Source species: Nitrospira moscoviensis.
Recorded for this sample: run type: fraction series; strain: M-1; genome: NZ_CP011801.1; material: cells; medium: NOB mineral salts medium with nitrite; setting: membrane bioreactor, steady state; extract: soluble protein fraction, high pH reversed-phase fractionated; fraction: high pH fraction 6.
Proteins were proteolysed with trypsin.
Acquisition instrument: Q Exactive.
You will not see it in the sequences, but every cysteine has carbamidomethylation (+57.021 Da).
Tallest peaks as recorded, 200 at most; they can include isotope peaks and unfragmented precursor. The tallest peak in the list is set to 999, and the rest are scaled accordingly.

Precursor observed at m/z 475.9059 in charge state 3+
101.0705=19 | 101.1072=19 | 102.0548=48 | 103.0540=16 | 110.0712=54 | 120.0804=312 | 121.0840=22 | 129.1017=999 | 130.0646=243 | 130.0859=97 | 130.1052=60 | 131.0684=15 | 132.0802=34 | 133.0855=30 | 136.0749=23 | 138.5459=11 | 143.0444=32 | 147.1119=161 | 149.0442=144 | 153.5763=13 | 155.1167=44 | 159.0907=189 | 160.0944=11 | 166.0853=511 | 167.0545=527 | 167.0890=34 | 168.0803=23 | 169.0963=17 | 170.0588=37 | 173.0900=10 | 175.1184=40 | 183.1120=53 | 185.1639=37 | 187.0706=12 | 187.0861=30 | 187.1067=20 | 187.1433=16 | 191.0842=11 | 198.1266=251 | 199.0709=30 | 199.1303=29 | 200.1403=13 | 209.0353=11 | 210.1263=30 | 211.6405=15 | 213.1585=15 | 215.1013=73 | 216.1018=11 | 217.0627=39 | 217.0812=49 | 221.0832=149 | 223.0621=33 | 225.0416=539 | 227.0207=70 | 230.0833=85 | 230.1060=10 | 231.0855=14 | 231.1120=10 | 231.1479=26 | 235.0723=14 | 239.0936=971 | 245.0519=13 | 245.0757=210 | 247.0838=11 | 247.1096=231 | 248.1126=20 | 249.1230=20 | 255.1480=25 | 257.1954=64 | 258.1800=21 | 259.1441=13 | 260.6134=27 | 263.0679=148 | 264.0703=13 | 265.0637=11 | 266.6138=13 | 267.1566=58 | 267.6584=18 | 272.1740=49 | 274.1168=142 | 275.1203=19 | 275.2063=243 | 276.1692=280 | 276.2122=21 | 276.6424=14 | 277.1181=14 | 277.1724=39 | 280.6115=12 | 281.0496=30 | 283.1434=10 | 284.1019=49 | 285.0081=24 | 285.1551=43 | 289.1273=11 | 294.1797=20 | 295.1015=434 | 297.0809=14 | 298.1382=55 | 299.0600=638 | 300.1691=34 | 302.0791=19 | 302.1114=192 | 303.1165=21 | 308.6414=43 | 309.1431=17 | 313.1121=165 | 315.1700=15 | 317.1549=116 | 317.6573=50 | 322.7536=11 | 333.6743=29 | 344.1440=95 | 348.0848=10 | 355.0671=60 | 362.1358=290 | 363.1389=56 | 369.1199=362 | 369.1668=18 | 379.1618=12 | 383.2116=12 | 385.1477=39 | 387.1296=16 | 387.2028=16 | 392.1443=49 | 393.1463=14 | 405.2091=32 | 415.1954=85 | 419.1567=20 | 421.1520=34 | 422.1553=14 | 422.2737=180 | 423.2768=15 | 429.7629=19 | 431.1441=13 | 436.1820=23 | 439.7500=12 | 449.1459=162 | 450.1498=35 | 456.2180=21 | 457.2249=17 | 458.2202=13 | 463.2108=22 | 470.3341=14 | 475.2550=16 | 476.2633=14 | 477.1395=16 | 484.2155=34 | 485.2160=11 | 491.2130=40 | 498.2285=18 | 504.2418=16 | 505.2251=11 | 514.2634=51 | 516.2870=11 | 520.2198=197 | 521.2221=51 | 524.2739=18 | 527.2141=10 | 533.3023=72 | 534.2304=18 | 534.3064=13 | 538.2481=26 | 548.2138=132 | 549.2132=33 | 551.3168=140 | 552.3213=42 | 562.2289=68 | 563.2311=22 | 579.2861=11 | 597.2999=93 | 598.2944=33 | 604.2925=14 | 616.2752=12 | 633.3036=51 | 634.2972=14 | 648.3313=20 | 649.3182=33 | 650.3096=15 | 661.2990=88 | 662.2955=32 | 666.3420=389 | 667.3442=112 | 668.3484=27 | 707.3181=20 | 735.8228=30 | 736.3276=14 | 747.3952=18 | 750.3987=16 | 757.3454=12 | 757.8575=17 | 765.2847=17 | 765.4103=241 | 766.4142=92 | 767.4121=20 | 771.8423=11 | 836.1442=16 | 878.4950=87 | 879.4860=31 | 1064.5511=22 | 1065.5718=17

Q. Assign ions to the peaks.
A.
147.1119 → y1
275.2063 → y2
422.2737 → y3
211.6405 → y3++
551.3168 → y4
666.3420 → y5
333.6743 → y5++
765.4103 → y6
383.2116 → y6++
878.4950 → y7
439.7500 → y7++
247.1096 → b2
362.1358 → b3
548.2138 → b4
661.2990 → b5
129.1017 → y1-H2O
130.0859 → y1-NH3
257.1954 → y2-H2O
258.1800 → y2-NH3
533.3023 → y4-H2O
267.1566 → y4-H2O++
648.3313 → y5-H2O
649.3182 → y5-NH3
747.3952 → y6-H2O
524.2739 → y8-NH3++
183.1120 → b2-CH4SO
298.1382 → b3-CH4SO
484.2155 → b4-CH4SO
597.2999 → b5-CH4SO
520.2198 → a4
633.3036 → a5
344.1440 → int. VDE
387.2028 → int. EFK-H2O
392.1443 → int. DEF
405.2091 → int. EFK
415.1954 → int. DWL
449.1459 → int. M[+15.9949]DW
457.2249 → int. LVDE
491.2130 → int. VDEF
514.2634 → int. DWLV
562.2289 → int. M[+15.9949]DWL
101.1072 → K immonium
102.0548 → E immonium
120.0804 → F immonium
159.0907 → W immonium
121.0840 → F immonium 13C
130.1052 → y1-H2O 13C
160.0944 → W immonium 13C
248.1126 → b2 13C
267.6584 → y4-H2O++ 13C
276.2122 → y2 13C
363.1389 → b3 13C
393.1463 → int. DEF 13C
423.2768 → y3 13C
450.1498 → int. M[+15.9949]DW 13C
485.2160 → b4-CH4SO 13C
521.2221 → a4 13C
534.3064 → y4-H2O 13C
549.2132 → b4 13C
552.3213 → y4 13C
563.2311 → int. M[+15.9949]DWL 13C
667.3442 → y5 13C
668.3484 → y5 13C2
766.4142 → y6 13C
767.4121 → y6 13C2

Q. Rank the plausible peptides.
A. VM[+15.9949]DWLVDEFKK
How sure: high